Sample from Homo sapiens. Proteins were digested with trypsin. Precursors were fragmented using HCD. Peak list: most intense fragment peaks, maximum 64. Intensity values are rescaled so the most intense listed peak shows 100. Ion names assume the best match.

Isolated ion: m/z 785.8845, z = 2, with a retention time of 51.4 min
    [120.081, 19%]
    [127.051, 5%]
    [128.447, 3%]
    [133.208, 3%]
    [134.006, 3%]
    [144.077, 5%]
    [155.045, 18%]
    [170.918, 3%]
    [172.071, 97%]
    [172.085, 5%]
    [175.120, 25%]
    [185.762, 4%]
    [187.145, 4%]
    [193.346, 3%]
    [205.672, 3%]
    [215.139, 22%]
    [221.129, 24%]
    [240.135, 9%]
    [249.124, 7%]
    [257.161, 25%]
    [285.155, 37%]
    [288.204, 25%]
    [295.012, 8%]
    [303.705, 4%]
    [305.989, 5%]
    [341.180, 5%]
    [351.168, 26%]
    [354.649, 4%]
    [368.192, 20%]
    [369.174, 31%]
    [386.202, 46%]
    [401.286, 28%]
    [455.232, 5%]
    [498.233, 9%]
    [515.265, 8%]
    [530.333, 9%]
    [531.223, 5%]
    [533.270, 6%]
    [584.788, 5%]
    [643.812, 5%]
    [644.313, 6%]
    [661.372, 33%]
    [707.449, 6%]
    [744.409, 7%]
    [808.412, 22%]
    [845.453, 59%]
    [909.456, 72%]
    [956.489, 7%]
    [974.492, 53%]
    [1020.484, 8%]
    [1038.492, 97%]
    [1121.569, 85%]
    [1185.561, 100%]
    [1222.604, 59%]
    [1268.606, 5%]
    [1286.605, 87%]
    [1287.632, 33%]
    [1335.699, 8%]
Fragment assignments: 120.081 [imm. F], 144.077 [a_2+], 155.045 [b_2-NH3+], 172.071 [b_2+], 175.120 [y_1+], 187.145 [int(IT-CO)], 215.139 [int(IT)], 221.129 [int(TF-CO)], 249.124 [int(TF)], 257.161 [a_3+], 285.155 [b_3+], 288.204 [y_2+], 368.192 [b_4-H2O+], 369.174 [b_4-NH3+], 386.202 [b_4+], 401.286 [y_3+], 455.232 [y_7++], 515.265 [b_5-H2O+], 530.333 [y_4+], 533.270 [b_5+], 643.812 [y_10++], 644.313 [b_6-H2O+], 661.372 [y_5+], 744.409 [y_6-CH4SO+], 808.412 [y_6+], 845.453 [y_7-CH4SO+], 909.456 [y_7+], 974.492 [y_8-CH4SO+], 1020.484 [y_8-H2O+], 1038.492 [y_8+], 1121.569 [y_9-CH4SO+], 1185.561 [y_9+], 1268.606 [y_10-H2O+], 1286.605 [y_10+], 1335.699 [y_11-CH4SO+]
Putative peptide: GNITFETM[Oxidation]MEILR
ID confidence: 98%
Modifications: oxidation on M8
Chemical formula: C67H111N17O22S2
Calculated mass: 1569.7531 Da
Bond coverage: 11 of 12
Protein: Secernin-3 (SCRN3, Q0VDG4)
Taxon: Homo sapiens
Precursor neutral mass: 1569.754 Da